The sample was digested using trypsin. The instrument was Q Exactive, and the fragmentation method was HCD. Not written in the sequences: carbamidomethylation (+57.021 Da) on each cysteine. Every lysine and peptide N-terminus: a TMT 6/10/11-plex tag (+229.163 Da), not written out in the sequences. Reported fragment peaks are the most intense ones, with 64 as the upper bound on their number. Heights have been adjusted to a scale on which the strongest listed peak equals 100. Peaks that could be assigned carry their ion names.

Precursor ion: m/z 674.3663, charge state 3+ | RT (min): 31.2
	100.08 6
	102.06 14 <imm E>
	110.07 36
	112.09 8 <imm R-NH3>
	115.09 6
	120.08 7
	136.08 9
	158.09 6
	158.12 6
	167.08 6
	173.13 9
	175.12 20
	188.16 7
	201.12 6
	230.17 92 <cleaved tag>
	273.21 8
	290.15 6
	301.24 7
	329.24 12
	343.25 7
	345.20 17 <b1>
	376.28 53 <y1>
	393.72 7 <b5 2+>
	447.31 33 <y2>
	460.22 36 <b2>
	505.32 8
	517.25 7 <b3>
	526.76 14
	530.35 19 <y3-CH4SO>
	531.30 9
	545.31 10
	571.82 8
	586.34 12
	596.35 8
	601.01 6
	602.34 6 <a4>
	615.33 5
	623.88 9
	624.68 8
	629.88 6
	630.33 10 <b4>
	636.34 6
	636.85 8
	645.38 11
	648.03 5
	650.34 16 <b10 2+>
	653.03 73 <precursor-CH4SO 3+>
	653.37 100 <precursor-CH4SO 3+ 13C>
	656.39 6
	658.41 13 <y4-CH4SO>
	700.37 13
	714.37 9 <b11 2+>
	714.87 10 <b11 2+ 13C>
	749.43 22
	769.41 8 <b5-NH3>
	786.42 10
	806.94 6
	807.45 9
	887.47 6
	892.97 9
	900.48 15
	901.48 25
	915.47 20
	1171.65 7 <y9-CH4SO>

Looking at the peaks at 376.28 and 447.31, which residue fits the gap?
For a gap of 71.03, the match is alanine (A), with residue mass 71.04.

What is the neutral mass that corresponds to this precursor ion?
The expression (m/z − 1.00728) × 3 evaluates to 2020.077 Da.

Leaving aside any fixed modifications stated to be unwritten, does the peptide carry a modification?
Yes, record deamidation on N2 and oxidation on M12.

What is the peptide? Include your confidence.
DN(deam)GIRPSSLEQM(ox)AK (very strong)

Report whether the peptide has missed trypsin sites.
None were missed.